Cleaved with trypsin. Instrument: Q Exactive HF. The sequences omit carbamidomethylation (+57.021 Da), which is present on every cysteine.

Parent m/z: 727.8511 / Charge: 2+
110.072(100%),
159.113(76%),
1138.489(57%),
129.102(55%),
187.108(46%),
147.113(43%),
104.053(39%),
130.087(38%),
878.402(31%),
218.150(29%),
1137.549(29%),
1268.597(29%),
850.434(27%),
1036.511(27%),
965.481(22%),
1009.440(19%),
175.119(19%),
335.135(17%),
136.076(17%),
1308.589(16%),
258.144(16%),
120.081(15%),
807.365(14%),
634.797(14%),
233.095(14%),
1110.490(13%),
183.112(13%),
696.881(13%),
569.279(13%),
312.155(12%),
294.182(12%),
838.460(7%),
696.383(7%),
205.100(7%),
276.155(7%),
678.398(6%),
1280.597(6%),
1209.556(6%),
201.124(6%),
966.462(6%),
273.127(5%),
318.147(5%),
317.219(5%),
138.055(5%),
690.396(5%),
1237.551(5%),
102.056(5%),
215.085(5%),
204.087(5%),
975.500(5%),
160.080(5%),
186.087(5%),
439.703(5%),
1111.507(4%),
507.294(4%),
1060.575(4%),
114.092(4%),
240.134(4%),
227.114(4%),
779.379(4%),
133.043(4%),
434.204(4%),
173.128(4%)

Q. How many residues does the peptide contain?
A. 13 residues long.

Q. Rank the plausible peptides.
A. SVMTADGDRFVEK
Est. probability: 99%

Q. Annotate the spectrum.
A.
- 159.113: a2
- 129.102: y1-H2O
- 187.108: b2
- 147.113: y1
- 104.053: imm M
- 130.087: y1-NH3
- 1137.549: y10
- 1268.597: y11
- 850.434: y7
- 1036.511: y9
- 965.481: y8
- 1308.589: b12
- 258.144: y2-H2O
- 120.081: imm F
- 634.797: y11(2+)
- 233.095: int. MT
- 569.279: y10(2+)
- 205.100: int. MT-CO
- 276.155: y2
- 678.398: y5
- 1280.597: a12
- 318.147: b3
- 102.056: imm E
- 215.085: int. MT-H2O

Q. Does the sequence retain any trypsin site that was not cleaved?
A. Yes; the enzyme missed 1, after R9.

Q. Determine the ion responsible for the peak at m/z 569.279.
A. The annotation at m/z 569.279 is y10(2+), which stands for the last 10 residues (TADGDRFVEK), charge 2+.

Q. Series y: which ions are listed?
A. y1, y2, y5, y7, y8, y9, y10 and y11.